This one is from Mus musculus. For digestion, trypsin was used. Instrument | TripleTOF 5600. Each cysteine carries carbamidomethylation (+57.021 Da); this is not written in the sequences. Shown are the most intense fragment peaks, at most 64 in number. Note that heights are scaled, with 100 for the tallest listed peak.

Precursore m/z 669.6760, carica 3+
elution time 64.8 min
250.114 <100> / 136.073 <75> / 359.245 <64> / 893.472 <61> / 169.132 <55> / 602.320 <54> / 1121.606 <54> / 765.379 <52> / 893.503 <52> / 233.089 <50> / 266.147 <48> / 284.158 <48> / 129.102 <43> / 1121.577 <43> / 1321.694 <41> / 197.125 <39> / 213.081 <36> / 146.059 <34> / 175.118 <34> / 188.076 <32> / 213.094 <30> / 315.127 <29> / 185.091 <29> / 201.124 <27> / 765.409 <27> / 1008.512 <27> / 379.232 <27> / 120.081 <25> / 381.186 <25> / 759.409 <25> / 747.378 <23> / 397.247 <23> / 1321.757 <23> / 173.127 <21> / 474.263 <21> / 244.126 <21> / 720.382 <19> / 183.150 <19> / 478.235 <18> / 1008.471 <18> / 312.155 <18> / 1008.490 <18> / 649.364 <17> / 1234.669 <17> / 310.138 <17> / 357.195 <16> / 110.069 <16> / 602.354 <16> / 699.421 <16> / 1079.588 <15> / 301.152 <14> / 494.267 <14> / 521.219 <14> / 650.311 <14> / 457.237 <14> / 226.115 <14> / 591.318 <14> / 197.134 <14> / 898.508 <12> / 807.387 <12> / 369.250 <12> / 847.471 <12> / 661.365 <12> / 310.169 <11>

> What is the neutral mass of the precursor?
The value is 2006.006 Da, the product of (m/z − 1.00728) and 3.

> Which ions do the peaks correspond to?
175.118 = y1, 359.245 = y3, 474.263 = y4, 602.320 = y6, 765.379 = y7, 893.472 = y8, 1008.512 = y9, 1121.606 = y10, 1234.669 = y11, 1321.694 = y12, 661.365 = y12++, 759.409 = y14++, 457.237 = y4-NH3, 747.378 = y7-H2O, 250.114 = a2, 266.147 = internal PVS-H2O, 284.158 = internal PVS, 310.138 = internal PDP, 312.155 = internal DPV, 315.127 = internal GADA, 136.073 = immonium Y

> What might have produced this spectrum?
1) NYPDPVSIIDKYGADALR	0.99

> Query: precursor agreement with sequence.
We calculate m/z 669.6776, so the error is -2.4 ppm.

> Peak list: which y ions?
y1, y3, y4, y6, y7, y8, y9, y10, y11, y12 and y14.

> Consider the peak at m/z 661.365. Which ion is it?
m/z 661.365 represents y12++, namely the last 12 residues (SIIDKYGADALR), charge 2+.

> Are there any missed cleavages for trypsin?
1, located after K11.